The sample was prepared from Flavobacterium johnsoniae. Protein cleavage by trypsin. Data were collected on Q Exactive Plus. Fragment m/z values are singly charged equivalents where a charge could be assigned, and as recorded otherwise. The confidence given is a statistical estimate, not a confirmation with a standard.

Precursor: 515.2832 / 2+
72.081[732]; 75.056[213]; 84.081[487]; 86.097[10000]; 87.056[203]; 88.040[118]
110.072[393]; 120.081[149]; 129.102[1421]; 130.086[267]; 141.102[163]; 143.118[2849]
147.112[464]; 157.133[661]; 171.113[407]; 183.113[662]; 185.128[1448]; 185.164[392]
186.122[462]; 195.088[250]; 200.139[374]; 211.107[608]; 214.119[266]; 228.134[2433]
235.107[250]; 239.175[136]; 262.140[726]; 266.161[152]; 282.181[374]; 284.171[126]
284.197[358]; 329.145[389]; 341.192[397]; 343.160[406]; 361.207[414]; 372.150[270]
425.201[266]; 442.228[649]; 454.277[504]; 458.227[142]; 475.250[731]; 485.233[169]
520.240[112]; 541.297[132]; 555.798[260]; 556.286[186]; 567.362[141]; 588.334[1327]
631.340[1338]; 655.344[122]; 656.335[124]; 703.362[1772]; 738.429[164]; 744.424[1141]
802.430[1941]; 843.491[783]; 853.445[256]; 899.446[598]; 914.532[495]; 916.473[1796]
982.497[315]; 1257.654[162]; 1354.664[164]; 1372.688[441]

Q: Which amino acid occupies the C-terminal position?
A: Lysine (K)

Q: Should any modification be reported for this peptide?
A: None.

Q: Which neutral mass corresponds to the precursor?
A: Using (m/z − 1.00728) × 2, the mass is 1028.552 Da.

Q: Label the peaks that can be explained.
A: 147.112 (y_1) | 262.140 (y_2) | 361.207 (y_3) | 475.250 (y_4) | 588.334 (y_5) | 703.362 (y_6) | 802.430 (y_7) | 916.473 (y_8) | 228.134 (b_2) | 442.228 (b_4) | 129.102 (y_1-H2O) | 130.086 (y_1-NH3) | 458.227 (y_4-NH3) | 899.446 (y_8-NH3) | 211.107 (b_2-NH3) | 425.201 (b_4-NH3) | 200.139 (a_2) | 186.122 (int NV-CO) | 214.119 (int NV) | 329.145 (int NVD) | 343.160 (int DLN) | 72.081 (imm(V)) | 84.081 (imm(K-NH3)) | 86.097 (imm(L/I)) | 87.056 (imm(N)) | 88.040 (imm(D))

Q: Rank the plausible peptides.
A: INVDLNVDK
Est. probability: 99%

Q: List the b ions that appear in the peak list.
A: b2 and b4.

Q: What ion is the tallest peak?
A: The ion observed at m/z 86.097 is imm(L/I). It represents the immonium ion of leucine or isoleucine.

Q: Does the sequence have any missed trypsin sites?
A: It has none.

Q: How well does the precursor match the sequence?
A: The computed m/z is 515.2824; the error is therefore +1.6 ppm.